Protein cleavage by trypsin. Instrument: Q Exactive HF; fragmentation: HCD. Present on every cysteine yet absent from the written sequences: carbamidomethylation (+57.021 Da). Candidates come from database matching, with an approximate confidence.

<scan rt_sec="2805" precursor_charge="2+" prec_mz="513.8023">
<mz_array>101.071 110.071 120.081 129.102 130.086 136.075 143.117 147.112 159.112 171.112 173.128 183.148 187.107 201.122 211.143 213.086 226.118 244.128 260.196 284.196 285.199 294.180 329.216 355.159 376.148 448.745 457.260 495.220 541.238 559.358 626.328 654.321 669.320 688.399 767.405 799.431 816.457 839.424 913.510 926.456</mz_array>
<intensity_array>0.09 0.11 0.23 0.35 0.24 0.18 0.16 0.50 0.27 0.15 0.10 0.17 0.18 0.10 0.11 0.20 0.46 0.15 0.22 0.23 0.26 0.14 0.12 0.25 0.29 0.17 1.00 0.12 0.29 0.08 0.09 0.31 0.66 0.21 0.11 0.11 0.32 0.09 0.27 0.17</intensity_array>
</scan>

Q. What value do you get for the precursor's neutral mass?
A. Result 1025.590 Da; calc: (m/z − 1.00728) × 2.

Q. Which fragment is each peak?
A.
Imm-Q	101.071
y_1-H2O	129.102
y_1-NH3	130.086
y_1	147.112
a_2	183.148
b_2	211.143
int(PQ)	226.118
y_2	260.196
int(PQE)	355.159
y_7-NH3++	448.745
y_7++	457.260
int(PQEW)	541.238
y_4	559.358
a_5	626.328
b_5	654.321
y_5	688.399
b_6	767.405
y_6-NH3	799.431
y_6	816.457
y_7	913.510

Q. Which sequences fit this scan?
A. IPQEWIIK [high]

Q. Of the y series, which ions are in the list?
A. y1, y2, y4, y5, y6 and y7.

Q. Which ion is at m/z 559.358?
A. The peak at m/z 559.358 is y_4: the last 4 residues (WIIK), charge 1+.